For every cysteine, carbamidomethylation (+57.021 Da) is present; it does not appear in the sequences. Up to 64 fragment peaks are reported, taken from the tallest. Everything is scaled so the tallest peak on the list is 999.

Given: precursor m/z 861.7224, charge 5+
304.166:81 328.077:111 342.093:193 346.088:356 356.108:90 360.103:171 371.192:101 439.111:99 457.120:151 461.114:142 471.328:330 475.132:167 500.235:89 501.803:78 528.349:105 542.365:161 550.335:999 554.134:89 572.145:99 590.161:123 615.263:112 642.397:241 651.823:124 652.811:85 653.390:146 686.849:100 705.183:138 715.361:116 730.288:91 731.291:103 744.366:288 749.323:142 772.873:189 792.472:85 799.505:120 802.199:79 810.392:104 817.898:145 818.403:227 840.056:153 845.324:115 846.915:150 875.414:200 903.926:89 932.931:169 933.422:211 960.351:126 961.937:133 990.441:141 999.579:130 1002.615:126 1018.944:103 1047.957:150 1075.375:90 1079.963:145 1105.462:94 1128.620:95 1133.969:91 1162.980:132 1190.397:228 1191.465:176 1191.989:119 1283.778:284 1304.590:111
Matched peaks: no ion series assigned
Likeliest peptide: unidentified

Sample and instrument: The material is from Homo sapiens. The sample: strain: HEK293T; material: cells; treatment: paclitaxel (mitotic arrest); time: mitosis; medium: DMEM with 10% fetal bovine serum; extract: anti-FLAG immunoprecipitation, in-gel digest. The digestion used trypsin. Instrument: Q Exactive HF (fragmentation by HCD).